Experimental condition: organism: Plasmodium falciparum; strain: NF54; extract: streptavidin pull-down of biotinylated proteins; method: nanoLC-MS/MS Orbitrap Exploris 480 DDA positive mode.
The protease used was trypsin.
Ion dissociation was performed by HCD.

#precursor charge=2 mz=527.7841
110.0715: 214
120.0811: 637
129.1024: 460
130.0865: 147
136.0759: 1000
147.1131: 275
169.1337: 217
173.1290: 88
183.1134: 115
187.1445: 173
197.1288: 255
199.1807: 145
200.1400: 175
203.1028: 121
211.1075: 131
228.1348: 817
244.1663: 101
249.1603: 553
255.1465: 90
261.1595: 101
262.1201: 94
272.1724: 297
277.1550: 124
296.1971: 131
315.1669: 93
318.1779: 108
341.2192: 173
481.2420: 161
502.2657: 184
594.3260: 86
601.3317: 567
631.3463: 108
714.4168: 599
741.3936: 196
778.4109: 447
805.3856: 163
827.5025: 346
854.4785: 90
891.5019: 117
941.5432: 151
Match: YLFNEQLK
Conf.: firm
Other contenders: none close
Mods: none
Formula: C50H75N11O14
Precursor mass error: +3.9 ppm
Intensity explained: 38%
Bond coverage: 4 of 7
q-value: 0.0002
Neutral mass: 1053.554 Da
Order taken from the database: N4-L7
Identified fragments: [(136.0759, "imm(Y)"), (120.0811, "imm(F)"), (249.1603, "a2"), (129.1024, "y1-H2O"), (778.4109, "y6"), (147.1131, "y1"), (130.0865, "y1-NH3"), (277.1550, "b2"), (891.5019, "y7"), (631.3463, "y5")]